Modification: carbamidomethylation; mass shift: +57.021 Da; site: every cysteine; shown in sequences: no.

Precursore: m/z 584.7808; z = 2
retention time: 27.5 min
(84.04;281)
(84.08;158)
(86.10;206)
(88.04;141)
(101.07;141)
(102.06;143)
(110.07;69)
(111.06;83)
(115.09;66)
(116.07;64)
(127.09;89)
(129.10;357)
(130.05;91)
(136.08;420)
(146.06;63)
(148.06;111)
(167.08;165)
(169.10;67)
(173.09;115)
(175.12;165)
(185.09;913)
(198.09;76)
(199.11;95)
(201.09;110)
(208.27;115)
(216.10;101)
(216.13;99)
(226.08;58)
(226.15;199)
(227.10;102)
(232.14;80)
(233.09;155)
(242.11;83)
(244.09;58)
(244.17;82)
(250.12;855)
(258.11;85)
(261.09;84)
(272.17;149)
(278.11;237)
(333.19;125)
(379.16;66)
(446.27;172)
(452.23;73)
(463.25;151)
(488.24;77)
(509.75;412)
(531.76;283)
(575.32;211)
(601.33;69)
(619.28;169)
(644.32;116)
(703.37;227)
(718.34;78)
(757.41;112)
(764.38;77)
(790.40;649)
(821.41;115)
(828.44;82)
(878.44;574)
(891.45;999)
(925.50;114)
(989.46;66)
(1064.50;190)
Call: NYTSQEISAR (strong)
Monoisotopic mass: 1167.5520 Da
Precursor mass error: -4.2 ppm
Bond coverage: 7 of 9
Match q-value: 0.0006
Protein: Chaperone protein DnaK (dnaK, A0A9R0P7W7)
Protein's organism: Amycolatopsis mediterranei
Precursor neutral mass: 1167.547 Da
Fragment assignments: 84.04 imm E-H2O | 86.10 imm L/I | 101.07 imm Q | 102.06 imm E | 136.08 imm Y | 175.12 y1 | 250.12 a2 | 261.09 b2-NH3 | 278.11 b2 | 333.19 y3 | 379.16 b3 | 446.27 y4 | 575.32 y5 | 703.37 y6 | 790.40 y7 | 891.45 y8

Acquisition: Source species: Amycolatopsis mediterranei S699. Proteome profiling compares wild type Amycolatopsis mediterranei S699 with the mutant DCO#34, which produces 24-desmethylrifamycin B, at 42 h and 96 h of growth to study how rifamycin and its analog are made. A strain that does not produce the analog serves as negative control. Protein digestion was performed with trypsin. MS used: Q Exactive.